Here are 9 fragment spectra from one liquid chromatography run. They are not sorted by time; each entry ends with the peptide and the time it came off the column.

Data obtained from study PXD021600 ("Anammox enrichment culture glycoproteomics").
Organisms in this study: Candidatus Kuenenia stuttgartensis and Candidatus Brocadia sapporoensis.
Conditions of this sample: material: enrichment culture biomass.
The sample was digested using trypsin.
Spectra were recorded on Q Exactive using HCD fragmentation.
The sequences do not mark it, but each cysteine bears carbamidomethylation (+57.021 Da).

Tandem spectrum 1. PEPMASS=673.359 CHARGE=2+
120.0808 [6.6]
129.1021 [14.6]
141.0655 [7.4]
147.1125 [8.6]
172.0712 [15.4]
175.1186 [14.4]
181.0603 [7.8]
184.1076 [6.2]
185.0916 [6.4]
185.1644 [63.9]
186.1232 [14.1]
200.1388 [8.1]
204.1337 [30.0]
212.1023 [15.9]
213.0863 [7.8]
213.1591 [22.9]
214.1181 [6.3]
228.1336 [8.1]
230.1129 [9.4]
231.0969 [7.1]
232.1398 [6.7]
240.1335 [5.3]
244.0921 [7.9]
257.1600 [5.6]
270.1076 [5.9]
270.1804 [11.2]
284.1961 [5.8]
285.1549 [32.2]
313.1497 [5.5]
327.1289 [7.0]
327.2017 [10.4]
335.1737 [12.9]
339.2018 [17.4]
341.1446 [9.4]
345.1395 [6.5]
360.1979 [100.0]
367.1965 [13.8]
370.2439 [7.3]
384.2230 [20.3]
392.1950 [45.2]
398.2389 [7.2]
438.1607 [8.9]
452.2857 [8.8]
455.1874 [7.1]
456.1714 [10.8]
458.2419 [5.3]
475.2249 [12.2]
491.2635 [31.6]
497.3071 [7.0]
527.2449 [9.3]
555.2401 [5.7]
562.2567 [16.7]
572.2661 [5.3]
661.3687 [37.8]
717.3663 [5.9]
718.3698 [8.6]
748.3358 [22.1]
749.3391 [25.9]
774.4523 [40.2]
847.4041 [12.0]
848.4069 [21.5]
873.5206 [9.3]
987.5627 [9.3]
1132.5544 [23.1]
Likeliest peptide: AGTENVIGIVGMGK
Conf.: 99%
Peaks accounted for: 129.10: y1-H2O | 147.11: y1 | 186.12: y2-H2O | 204.13: y2 | 212.10: b3-H2O | 230.11: b3 | 270.18: internal-VIG | 284.20: internal-IGI | 327.13: internal-TEN-H2O | 327.20: internal-NVI | 335.17: y3 | 341.14: b4-H2O | 345.14: internal-TEN | 384.22: internal-NVIG | 392.20: y4 | 455.19: b5-H2O | 456.17: b5-NH3 | 491.26: y5 | 555.24: b6-NH3 | 572.27: b6 | 661.37: y7 | 774.45: y8 | 873.52: y9 | 987.56: y10
Eluted at 21.6 min

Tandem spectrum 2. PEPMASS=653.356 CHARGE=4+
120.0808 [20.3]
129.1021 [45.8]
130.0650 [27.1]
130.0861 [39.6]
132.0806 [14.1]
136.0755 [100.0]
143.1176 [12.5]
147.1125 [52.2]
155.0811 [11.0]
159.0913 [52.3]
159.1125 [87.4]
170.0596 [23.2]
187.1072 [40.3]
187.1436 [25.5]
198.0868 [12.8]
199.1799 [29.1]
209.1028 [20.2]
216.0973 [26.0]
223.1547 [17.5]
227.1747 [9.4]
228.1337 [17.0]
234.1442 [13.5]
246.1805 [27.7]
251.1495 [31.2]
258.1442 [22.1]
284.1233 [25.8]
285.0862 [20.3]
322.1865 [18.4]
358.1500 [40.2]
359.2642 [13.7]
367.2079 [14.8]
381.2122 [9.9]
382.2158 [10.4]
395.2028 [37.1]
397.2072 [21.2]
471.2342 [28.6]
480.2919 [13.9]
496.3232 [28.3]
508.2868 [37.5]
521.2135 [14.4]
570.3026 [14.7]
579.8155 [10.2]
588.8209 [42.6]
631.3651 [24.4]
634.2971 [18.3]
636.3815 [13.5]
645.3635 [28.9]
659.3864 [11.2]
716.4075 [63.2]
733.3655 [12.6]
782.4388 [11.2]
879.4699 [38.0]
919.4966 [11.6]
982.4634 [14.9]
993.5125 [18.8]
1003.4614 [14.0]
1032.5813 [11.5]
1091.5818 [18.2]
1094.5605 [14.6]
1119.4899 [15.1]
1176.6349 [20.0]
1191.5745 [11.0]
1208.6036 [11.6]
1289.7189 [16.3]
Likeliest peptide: SVAHLKPGELSGIINTNYGYHIVK
Conf.: 99%
Peaks accounted for: 129.10: y1-H2O | 130.09: y1-NH3 | 136.08: imm Y | 147.11: y1 | 155.08: internal-PG | 159.11: a2 | 187.11: b2 | 198.09: internal-NT-H2O | 199.18: internal-II-CO | 209.10: internal-AH | 216.10: internal-NT | 223.15: internal-HL-CO | 227.17: internal-II | 228.13: internal-IN | 246.18: y2 | 251.15: internal-HL | 258.14: b3 | 284.12: internal-PGE | 322.19: internal-AHL | 358.15: internal-GYH | 359.26: y3 | 367.21: a4 | 395.20: b4 | 397.21: internal-PGEL | 471.23: internal-GYHI | 480.29: a5 | 496.32: y4 | 508.29: b5 | 521.21: internal-YGYH | 579.82: b12-H2O 2+ | 588.82: b12 2+ | 636.38: b6 | 645.36: b13 2+ | 659.39: y5 | 716.41: y6 | 879.47: y7 | 919.50: b9 | 993.51: y8 | 1032.58: b10 | 1094.56: y9 | 1176.63: b12 | 1191.57: y10-NH3 | 1208.60: y10 | 1289.72: b13
Eluted at 23.8 min

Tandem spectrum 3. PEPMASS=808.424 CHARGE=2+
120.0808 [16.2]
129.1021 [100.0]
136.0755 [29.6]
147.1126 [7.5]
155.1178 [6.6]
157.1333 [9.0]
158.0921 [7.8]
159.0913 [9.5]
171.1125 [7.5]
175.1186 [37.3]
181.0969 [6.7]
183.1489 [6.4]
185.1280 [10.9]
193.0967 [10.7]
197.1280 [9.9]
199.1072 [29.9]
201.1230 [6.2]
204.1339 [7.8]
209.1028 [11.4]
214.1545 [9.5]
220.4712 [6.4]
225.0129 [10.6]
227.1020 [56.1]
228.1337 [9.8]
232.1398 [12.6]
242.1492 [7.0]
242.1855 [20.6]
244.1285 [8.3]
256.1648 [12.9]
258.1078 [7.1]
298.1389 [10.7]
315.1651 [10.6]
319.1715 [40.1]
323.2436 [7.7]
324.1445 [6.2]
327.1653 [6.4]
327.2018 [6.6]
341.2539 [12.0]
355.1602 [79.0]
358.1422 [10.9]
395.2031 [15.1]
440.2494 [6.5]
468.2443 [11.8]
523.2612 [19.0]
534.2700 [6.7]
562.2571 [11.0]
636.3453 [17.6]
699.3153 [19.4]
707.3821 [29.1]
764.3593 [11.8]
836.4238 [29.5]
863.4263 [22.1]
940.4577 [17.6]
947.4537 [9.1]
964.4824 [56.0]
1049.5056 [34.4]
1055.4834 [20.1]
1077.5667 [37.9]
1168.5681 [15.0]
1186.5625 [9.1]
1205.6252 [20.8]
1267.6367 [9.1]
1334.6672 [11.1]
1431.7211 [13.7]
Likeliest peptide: LAPEQIQEAIQYGR
Conf.: 99%
Peaks accounted for: 136.08: imm Y | 157.13: a2 | 158.09: y1-NH3 | 175.12: y1 | 185.13: b2 | 232.14: y2 | 298.14: internal-APE | 355.16: internal-PEQ | 395.20: y3 | 468.24: internal-PEQI | 523.26: y4 | 636.35: y5 | 707.38: y6 | 836.42: y7 | 947.45: y8-NH3 | 964.48: y8 | 1077.57: y9 | 1205.63: y10 | 1334.67: y11 | 1431.72: y12
Eluted at 24.0 min

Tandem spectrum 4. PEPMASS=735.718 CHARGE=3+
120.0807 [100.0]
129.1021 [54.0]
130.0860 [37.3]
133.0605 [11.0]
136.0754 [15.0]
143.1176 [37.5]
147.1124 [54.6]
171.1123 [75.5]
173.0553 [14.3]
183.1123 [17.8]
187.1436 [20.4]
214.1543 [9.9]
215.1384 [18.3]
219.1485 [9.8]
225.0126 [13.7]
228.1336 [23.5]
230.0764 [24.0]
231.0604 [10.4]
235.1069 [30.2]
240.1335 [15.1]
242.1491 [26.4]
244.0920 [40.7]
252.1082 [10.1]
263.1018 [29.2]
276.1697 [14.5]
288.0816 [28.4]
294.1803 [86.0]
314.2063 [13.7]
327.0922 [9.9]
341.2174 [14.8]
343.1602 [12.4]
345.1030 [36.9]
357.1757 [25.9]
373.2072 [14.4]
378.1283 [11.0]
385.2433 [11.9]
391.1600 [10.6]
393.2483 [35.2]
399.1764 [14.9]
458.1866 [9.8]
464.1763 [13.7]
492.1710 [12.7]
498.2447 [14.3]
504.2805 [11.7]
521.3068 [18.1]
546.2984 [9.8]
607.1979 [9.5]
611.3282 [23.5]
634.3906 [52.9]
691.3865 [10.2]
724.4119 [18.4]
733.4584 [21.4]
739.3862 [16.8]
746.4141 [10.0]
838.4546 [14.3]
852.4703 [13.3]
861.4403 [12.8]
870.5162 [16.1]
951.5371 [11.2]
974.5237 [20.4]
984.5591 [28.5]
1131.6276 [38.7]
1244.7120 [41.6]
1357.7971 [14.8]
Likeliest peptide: LGGDDFDQLLFNHVLQVFK
Conf.: 99%
Peaks accounted for: 120.08: imm F | 129.10: y1-H2O | 130.09: y1-NH3 | 143.12: a2 | 147.11: y1 | 171.11: b2 | 173.06: internal-GD | 214.15: internal-QL-CO | 228.13: b3 | 230.08: internal-GGD | 231.06: internal-DD | 235.11: internal-DF-CO | 242.15: internal-QL | 244.09: internal-DQ | 252.11: internal-NH | 263.10: internal-DF | 276.17: y2-H2O | 288.08: internal-GDD | 294.18: y2 | 341.22: internal-VLQ | 343.16: b4 | 345.10: internal-GGDD | 357.18: internal-DQL | 378.13: internal-DDF | 391.16: internal-FDQ | 393.25: y3 | 399.18: internal-FNH | 458.19: b5 | 498.24: internal-FNHV | 504.28: y4-NH3 | 521.31: y4 | 634.39: y5 | 733.46: y6 | 870.52: y7 | 984.56: y8 | 1131.63: y9 | 1244.71: y10 | 1357.80: y11
Eluted at 38.3 min

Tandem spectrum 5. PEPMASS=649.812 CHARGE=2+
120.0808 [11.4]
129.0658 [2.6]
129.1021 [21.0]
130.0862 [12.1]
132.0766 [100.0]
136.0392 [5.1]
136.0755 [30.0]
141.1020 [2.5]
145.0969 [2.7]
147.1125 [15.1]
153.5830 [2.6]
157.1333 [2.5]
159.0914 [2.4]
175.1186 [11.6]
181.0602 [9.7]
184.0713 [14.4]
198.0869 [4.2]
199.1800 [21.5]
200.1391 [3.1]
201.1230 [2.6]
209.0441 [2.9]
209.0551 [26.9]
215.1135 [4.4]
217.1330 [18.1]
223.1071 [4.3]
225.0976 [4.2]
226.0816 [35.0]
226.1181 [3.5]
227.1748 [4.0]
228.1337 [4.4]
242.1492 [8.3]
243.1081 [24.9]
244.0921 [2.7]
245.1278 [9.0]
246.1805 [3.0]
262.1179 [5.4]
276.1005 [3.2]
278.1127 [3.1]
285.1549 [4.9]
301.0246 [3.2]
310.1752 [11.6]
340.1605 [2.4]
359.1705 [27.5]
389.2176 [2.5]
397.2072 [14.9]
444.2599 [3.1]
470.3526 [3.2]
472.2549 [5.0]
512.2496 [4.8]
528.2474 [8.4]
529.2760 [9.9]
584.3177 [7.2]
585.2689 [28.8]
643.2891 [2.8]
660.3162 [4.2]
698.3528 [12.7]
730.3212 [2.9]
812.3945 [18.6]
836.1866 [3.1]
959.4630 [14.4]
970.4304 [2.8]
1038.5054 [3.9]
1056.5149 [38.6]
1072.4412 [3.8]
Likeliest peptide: NQPFNLGMSYK
Conf.: 99%
Peaks accounted for: 120.08: imm F | 129.10: y1-H2O | 130.09: y1-NH3 | 136.08: imm Y | 147.11: y1 | 200.14: internal-NL-CO | 215.11: a2 | 217.13: internal-PF-CO | 225.10: b2-H2O | 226.08: b2-NH3 | 226.12: internal-QP | 228.13: internal-NL | 243.11: b2 | 245.13: internal-PF | 262.12: internal-FN | 276.10: internal-GMS | 285.15: internal-NLG | 310.18: y2 | 340.16: b3 | 359.17: internal-PFN | 397.21: y3 | 472.25: internal-PFNL | 528.25: y4 | 529.28: internal-PFNLG | 585.27: y5 | 660.32: internal-PFNLGM | 698.35: y6 | 812.39: y7 | 959.46: y8 | 1038.51: y9-H2O | 1056.51: y9
Eluted at 20.8 min

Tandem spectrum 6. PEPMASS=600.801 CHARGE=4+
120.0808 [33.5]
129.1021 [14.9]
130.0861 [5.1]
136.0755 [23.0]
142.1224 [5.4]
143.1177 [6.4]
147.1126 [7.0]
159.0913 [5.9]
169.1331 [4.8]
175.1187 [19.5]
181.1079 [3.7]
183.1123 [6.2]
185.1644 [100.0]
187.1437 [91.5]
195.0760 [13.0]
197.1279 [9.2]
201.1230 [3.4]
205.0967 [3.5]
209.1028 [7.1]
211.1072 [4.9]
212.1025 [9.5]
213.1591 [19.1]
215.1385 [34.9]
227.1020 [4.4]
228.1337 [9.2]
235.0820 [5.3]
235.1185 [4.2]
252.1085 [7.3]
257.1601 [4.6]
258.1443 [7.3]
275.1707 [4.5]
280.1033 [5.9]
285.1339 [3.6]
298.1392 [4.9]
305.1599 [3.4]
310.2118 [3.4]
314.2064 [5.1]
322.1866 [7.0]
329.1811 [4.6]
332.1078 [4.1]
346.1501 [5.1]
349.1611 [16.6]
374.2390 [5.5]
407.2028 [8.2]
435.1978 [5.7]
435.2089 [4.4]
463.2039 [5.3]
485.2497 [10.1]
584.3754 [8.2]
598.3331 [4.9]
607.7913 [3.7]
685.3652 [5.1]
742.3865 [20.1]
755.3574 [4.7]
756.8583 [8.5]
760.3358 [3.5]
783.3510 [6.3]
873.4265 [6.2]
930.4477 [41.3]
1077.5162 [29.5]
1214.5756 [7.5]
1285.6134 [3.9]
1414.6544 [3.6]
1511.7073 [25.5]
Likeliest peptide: VITLNPNHPEAHFGMGSIYFR
Conf.: 99%
Peaks accounted for: 120.08: imm F | 136.08: imm Y | 175.12: y1 | 181.11: internal-AH-CO | 183.11: internal-SI-H2O | 185.16: a2 | 187.14: internal-IT-CO | 197.13: internal-IT-H2O | 201.12: internal-SI | 205.10: internal-FG | 209.10: internal-AH | 212.10: internal-NP | 213.16: b2 | 215.14: internal-IT | 227.10: internal-PE | 228.13: internal-LN | 235.12: internal-HP | 252.11: internal-NH | 258.14: internal-GSI | 285.13: internal-HF | 298.14: internal-PEA | 305.16: y2-NH3 | 314.21: b3 | 322.19: y2 | 329.18: internal-TLN | 349.16: internal-PNH | 435.20: internal-HPEA | 463.20: internal-NPNH | 485.25: y3 | 598.33: y4 | 607.79: y10 2+ | 685.37: y5 | 742.39: y6 | 873.43: y7 | 930.45: y8 | 1077.52: y9 | 1214.58: y10 | 1285.61: y11 | 1414.65: y12 | 1511.71: y13
Eluted at 25.6 min

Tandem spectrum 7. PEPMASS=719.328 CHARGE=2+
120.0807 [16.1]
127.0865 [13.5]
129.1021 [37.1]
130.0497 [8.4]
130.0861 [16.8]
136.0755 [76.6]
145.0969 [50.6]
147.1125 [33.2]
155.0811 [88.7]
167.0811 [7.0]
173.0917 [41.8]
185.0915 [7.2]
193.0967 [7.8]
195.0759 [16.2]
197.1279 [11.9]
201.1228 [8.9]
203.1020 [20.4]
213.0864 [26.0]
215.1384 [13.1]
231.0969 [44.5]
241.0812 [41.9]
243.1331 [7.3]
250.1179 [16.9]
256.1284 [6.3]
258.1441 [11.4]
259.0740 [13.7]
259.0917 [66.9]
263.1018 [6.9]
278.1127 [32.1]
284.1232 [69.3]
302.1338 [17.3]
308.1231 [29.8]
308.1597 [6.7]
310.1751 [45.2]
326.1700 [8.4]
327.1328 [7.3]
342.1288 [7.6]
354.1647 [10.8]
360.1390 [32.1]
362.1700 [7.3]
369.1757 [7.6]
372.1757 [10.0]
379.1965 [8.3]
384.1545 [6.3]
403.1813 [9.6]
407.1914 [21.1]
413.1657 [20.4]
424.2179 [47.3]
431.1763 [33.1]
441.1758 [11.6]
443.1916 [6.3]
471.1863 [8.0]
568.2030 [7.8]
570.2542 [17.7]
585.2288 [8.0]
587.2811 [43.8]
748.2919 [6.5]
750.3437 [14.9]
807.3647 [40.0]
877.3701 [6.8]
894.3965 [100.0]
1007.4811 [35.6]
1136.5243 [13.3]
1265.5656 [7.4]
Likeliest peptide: ATEEISGYYNYK
Conf.: 99%
Peaks accounted for: 129.10: y1-H2O | 130.09: y1-NH3 | 136.08: imm Y | 145.10: a2 | 147.11: y1 | 155.08: b2-H2O | 173.09: b2 | 201.12: internal-IS | 203.10: internal-TE-CO | 213.09: internal-TE-H2O | 215.14: internal-EI-CO | 231.10: internal-TE | 241.08: internal-EE-H2O | 243.13: internal-EI | 250.12: internal-YN-CO | 258.14: internal-ISG | 259.09: internal-EE | 278.11: internal-YN | 284.12: b3-H2O | 302.13: b3 | 308.12: internal-SGY | 310.18: y2 | 327.13: internal-YY | 342.13: internal-TEE-H2O | 354.16: internal-EEI-H2O | 360.14: internal-TEE | 372.18: internal-EEI | 384.15: internal-GYY | 403.18: a4 | 407.19: y3-NH3 | 413.17: b4-H2O | 424.22: y3 | 431.18: b4 | 441.18: internal-YYN | 471.19: internal-SGYY | 570.25: y4-NH3 | 587.28: y4 | 750.34: y5 | 807.36: y6 | 877.37: y7-NH3 | 894.40: y7 | 1007.48: y8 | 1136.52: y9 | 1265.57: y10
Eluted at 17.0 min

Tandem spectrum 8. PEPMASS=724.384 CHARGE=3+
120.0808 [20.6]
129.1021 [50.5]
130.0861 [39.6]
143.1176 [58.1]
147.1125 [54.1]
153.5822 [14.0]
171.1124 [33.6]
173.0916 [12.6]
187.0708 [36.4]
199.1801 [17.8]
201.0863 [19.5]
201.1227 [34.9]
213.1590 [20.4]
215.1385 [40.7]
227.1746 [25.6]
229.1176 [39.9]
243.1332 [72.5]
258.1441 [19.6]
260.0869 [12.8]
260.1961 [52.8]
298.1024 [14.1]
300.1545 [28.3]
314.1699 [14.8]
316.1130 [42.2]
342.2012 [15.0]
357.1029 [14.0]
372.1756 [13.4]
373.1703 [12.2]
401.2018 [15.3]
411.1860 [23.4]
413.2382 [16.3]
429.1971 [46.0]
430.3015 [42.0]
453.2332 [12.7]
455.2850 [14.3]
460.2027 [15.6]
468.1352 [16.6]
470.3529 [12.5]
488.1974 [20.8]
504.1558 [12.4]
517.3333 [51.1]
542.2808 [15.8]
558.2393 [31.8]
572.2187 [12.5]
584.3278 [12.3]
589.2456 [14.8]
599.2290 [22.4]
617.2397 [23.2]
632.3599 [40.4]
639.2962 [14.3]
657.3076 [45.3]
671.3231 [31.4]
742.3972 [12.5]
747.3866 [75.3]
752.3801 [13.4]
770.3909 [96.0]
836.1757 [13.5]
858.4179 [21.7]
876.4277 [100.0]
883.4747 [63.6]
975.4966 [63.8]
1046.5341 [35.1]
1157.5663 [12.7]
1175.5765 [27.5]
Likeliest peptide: IGEEIEVLLEAVEDDSGLIK
Conf.: 99%
Peaks accounted for: 129.10: y1-H2O | 130.09: y1-NH3 | 143.12: a2 | 147.11: y1 | 171.11: b2 | 173.09: internal-EA-CO | 187.07: internal-GE | 199.18: internal-LL-CO | 201.09: internal-EA | 201.12: internal-EV-CO | 213.16: internal-VL | 215.14: internal-EI-CO | 227.17: internal-LL | 229.12: internal-EV | 243.13: internal-EI | 258.14: internal-SGL | 260.09: internal-DSG | 260.20: y2 | 298.10: internal-GEE-H2O | 300.15: b3 | 314.17: internal-LEA | 316.11: internal-GEE | 342.20: internal-IEV | 372.18: internal-EEI | 373.17: internal-DSGL | 401.20: a4 | 411.19: b4-H2O | 413.24: internal-LEAV | 429.20: b4 | 430.30: y4 | 455.29: internal-IEVL | 517.33: y5 | 542.28: b5 | 632.36: y6 | 671.32: b6 | 742.40: y14-NH3 2+ | 747.39: y7 | 752.38: b7-H2O | 770.39: b7 | 858.42: y8-H2O | 876.43: y8 | 883.47: b8 | 975.50: y9 | 1046.53: y10 | 1157.57: y11-H2O | 1175.58: y11
Eluted at 40.0 min

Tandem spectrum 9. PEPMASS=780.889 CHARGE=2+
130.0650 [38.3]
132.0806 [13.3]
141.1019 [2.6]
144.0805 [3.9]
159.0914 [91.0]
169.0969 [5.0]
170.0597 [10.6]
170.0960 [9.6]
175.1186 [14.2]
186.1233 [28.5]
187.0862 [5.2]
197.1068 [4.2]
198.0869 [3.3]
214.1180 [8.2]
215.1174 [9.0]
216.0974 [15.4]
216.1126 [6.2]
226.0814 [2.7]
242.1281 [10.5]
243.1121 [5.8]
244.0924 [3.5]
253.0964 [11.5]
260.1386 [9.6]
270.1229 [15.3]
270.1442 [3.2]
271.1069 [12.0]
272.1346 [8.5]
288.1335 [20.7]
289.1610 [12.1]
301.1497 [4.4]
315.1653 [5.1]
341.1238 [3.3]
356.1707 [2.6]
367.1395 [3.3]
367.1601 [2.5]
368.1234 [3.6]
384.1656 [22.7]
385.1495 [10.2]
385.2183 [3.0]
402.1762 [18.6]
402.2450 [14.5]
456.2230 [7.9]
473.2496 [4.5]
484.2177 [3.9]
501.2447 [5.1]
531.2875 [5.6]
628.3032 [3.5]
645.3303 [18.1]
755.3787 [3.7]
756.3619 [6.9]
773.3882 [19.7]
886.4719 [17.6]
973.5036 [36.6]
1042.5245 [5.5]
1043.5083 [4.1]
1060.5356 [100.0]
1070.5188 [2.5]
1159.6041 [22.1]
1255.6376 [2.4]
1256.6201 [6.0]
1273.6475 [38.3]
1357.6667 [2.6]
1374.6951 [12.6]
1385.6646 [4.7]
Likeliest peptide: WTNVSSLQNEINR
Conf.: 99%
Peaks accounted for: 159.09: imm W | 175.12: y1 | 186.12: internal-NV-CO | 198.09: internal-TN-H2O | 214.12: internal-NV | 216.10: internal-TN | 226.08: internal-NE-H2O | 244.09: internal-NE | 260.14: a2 | 270.12: b2-H2O | 272.13: y2-NH3 | 288.13: b2 | 289.16: y2 | 301.15: internal-NVS | 315.17: internal-TNV | 384.17: b3-H2O | 385.15: b3-NH3 | 385.22: y3-NH3 | 402.18: b3 | 402.25: y3 | 473.25: a4 | 484.22: b4-NH3 | 501.24: b4 | 531.29: y4 | 628.30: y5-NH3 | 645.33: y5 | 755.38: y6-H2O | 756.36: y6-NH3 | 773.39: y6 | 886.47: y7 | 973.50: y8 | 1042.52: y9-H2O | 1043.51: y9-NH3 | 1060.54: y9 | 1159.60: y10 | 1255.64: y11-H2O | 1256.62: y11-NH3 | 1273.65: y11 | 1357.67: y12-NH3 | 1374.70: y12
Eluted at 20.2 min